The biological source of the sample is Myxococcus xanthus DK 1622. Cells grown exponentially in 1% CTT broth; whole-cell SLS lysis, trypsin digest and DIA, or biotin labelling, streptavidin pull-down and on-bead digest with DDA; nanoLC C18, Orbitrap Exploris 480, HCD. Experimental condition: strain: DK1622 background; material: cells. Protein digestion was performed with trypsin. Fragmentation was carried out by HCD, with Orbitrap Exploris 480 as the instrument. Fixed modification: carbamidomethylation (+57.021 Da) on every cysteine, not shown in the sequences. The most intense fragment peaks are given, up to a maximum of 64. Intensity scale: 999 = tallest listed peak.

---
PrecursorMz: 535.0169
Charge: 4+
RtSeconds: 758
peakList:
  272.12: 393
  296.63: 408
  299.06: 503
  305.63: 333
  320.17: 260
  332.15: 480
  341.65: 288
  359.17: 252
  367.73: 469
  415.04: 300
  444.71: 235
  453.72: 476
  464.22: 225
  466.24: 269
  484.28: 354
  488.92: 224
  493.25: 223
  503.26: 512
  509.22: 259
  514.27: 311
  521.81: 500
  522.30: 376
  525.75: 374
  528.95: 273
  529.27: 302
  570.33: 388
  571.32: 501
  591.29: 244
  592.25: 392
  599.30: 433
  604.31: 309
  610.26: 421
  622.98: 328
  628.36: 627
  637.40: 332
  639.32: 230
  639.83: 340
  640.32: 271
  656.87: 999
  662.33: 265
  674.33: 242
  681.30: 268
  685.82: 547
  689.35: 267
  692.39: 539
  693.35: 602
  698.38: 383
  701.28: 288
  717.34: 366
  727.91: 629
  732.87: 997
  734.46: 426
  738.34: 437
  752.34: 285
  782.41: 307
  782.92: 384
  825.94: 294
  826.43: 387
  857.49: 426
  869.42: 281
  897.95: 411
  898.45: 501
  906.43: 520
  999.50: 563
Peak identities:
272.12: b3
359.17: y6 2+
488.92: y14 3+
604.31: y11 2+
639.83: y12 2+
689.35: y13 2+
717.34: y6
732.87: y14 2+
782.41: y15 2+
782.92: y15 2+ isotope
825.94: y16 2+
897.95: y18 2+
898.45: y18 2+ isotope
999.50: y9
Proposed peptide: AEAAGSSVSVAHAPGKPGEQMR - 90%
Mods: none | Formula: C88H145N29O31S | Monoisotopic mass: 2136.0382 Da | Backbone bonds with an ion: 10 of 21 | From protein: UDP-glucose 4-epimerase (galE, Q1D6M2) | Location: 250-271 | Protein's organism: Myxococcus xanthus | Measured neutral mass: 2136.038 Da | Specificity: one end was not made by the enzyme | Order not fixed by the main ion series: A1-A3, G5-S6, H12-A13, P14-K16, P17-R22